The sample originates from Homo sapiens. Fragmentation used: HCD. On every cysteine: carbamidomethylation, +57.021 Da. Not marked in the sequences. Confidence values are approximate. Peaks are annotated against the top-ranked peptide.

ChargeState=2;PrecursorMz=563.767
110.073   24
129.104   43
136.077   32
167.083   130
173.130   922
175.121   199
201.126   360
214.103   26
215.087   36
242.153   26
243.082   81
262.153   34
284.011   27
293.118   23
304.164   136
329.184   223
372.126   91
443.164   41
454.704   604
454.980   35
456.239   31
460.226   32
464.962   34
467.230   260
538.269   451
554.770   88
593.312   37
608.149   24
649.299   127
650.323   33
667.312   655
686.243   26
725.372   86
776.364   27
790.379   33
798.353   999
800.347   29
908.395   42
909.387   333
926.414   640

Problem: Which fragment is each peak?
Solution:
| m/z | ion |
|---|---|
| 175.121 | y(1) +R |
| 304.164 | y(2) +E |
| 467.230 | y(3) +Y |
| 538.269 | y(4) +A |
| 667.312 | y(5) +E |
| 798.353 | y(6) +M |
| 926.414 | y(7) +Q |
| 201.126 | b(2) +SL |
| 329.184 | b(3) +Q |
| 460.226 | b(4) +M |
| 649.299 | y(5)-H2O |
| 908.395 | y(7)-H2O |
| 909.387 | y(7)-NH3 |
| 454.704 | y(7)-H2O^2 |
| 173.130 | a(2) |
| 554.770 | precursor-H2O^2 |
| 242.153 | LQ internal |
| 293.118 | YE internal |
| 136.077 | imm(Y) |

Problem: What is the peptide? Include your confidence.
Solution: SLQMEAYER
Match confidence: 99%
Close rivals: none

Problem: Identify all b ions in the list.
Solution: b2, b3 and b4.